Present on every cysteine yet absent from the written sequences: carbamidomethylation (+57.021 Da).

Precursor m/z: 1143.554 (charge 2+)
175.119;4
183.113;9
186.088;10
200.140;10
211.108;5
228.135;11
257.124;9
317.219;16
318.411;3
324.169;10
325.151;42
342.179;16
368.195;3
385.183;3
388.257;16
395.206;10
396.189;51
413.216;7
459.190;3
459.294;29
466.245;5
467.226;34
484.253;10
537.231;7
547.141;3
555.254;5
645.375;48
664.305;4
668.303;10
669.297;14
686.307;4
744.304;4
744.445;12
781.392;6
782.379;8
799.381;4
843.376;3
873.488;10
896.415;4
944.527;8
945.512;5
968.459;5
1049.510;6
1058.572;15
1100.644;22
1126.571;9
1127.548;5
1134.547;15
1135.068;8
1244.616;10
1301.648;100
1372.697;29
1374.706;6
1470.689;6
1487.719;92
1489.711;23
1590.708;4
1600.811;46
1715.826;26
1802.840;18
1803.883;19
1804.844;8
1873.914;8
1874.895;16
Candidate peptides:
1) QVNAASDLN[+0.9840]AGGENAEVWAAGLK (0.99)
PTMs: deamidation on N9 | Molecular formula: C97H152N28O36 | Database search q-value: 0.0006 | From protein: Porin OmpC (ompC, A0A7H8UHN8) | Protein's organism: Enterobacter cloacae | Neutral mass: 2285.093 Da
Peak labels: 186.088 [int. NA]; 200.140 [a2]; 211.108 [b2-NH3]; 228.135 [b2]; 257.124 [int. NAA]; 317.219 [y3]; 324.169 [b3-H2O]; 325.151 [b3-NH3]; 342.179 [b3]; 388.257 [y4]; 395.206 [b4-H2O]; 396.189 [b4-NH3]; 413.216 [b4]; 459.294 [y5]; 466.245 [b5-H2O]; 467.226 [b5-NH3]; 484.253 [b5]; 645.375 [y6]; 668.303 [b7-H2O]; 669.297 [b7-NH3]; 686.307 [b7]; 744.445 [y7]; 781.392 [b8-H2O]; 782.379 [b8-NH3]; 873.488 [y8]; 896.415 [b9-H2O]; 944.527 [y9]; 1058.572 [y10]; 1134.547 [precursor-H2O^2]; 1244.616 [y12]; 1301.648 [y13]; 1372.697 [y14]; 1470.689 [y15-NH3]; 1487.719 [y15]; 1600.811 [y16]; 1715.826 [y17]; 1802.840 [y18]; 1873.914 [y19]

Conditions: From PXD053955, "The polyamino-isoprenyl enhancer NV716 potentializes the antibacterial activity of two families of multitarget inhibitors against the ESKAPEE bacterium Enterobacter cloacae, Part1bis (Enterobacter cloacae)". Taxon: Enterobacter cloacae. Sample details: strain: ATCC 23355; material: cell lysate; extract: streptavidin enrichment of click-labelled proteins. The proteins had been digested by trypsin. The mass spectrometer was Q Exactive Plus. The software merged each recognised isotope cluster into one peak at charge 1.